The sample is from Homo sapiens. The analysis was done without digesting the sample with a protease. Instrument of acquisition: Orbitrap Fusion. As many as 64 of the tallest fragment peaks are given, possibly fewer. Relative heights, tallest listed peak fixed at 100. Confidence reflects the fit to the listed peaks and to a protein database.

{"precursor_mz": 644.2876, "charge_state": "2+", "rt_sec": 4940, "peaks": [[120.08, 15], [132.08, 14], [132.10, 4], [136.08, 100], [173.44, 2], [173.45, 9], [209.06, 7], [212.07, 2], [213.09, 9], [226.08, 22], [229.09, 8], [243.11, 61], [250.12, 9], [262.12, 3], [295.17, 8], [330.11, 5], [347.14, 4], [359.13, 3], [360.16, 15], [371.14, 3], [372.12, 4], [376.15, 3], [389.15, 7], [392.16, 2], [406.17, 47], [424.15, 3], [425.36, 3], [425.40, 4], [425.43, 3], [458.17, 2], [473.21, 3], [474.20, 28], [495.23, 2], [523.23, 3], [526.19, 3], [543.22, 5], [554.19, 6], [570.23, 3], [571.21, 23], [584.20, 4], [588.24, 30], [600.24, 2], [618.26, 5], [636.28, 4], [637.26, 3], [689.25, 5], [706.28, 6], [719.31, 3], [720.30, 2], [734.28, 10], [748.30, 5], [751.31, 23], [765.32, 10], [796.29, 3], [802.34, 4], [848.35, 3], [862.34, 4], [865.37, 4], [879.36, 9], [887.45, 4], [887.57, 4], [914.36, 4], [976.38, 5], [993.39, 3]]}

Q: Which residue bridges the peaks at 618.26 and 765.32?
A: The residue matching the gap of 147.06 is phenylalanine (F), residue mass 147.07.

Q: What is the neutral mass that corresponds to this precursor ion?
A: Applying (m/z − 1.00728) × 2 yields 1286.561 Da.

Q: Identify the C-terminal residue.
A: L/I = leucine or isoleucine.

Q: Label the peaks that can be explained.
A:
132.10	y_1 +L
295.17	y_2 +Y
243.11	b_2 +NQ
406.17	b_3 +Y
618.26	b_5 +PD
765.32	b_6 +F
879.36	b_7 +N
865.37	y_7-NH3
226.08	b_2-NH3
389.15	b_3-NH3
600.24	b_5-H2O
748.30	b_6-NH3
862.34	b_7-NH3
976.38	b_8-NH3
213.09	internal PD
229.09	internal NN
262.12	internal FN
360.16	internal PDF
376.15	internal YPD
392.16	internal NNY
474.20	internal PDFN
588.24	internal PDFNN
751.31	internal PDFNNY
120.08	F immonium
136.08	Y immonium

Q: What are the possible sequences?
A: NQYPDFNNYL
Probability correct: 99%

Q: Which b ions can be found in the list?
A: b2, b3, b5, b6 and b7.